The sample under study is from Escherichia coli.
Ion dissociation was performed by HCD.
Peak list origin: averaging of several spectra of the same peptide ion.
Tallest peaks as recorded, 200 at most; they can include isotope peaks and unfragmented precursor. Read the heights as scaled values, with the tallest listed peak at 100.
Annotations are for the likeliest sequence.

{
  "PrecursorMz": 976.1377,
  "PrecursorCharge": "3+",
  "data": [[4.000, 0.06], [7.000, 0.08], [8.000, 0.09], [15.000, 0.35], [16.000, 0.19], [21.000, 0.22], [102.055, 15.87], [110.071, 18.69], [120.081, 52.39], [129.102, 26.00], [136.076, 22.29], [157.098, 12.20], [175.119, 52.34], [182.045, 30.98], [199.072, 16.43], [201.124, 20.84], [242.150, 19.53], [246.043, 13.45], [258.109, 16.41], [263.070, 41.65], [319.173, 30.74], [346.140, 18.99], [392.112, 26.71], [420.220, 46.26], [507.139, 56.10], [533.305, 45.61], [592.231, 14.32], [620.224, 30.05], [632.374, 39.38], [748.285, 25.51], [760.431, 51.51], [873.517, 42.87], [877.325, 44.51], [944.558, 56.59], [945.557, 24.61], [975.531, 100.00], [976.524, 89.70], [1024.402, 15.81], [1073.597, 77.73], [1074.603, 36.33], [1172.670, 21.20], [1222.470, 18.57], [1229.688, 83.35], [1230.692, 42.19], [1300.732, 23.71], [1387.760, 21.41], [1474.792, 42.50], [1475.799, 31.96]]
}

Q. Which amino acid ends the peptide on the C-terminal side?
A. Arginine [R].

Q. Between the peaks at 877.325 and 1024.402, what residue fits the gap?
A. The peaks are 147.077 apart, matching phenylalanine (F) with residue mass 147.068.

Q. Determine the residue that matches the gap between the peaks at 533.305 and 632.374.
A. The gap amounts to 99.069; the matching residue is valine (V) at residue mass 99.068.

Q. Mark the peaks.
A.
175.119 y1 +R
319.173 y3 +GS
420.220 y4 +T
533.305 y5 +I
632.374 y6 +V
760.431 y7 +Q
873.517 y8 +L
944.558 y9 +A
1073.597 y10 +E
1172.670 y11 +V
1229.688 y12 +G
1300.732 y13 +A
1387.760 y14 +S
1474.792 y15 +S
263.070 b2 +DM[+15.9949]
392.112 b3 +E
507.139 b4 +D
620.224 b5 +L
748.285 b6 +Q
877.325 b7 +E
1024.402 b8 +F
199.072 b2-CH4SO
1222.470 b10-H2O
592.231 a5
129.102 int(GV-CO)
157.098 int(GV)
201.124 int(SL)
242.150 int(LQ)
258.109 int(QE)
102.055 imm. E
120.081 imm. F
945.557 y9 M+1
1074.603 y10 M+1
1230.692 y12 M+1
1475.799 y15 M+1

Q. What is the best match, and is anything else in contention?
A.
1. DM[+15.9949]EDLQEFESLVSSAGVEALQVITGSR [very high, 99%]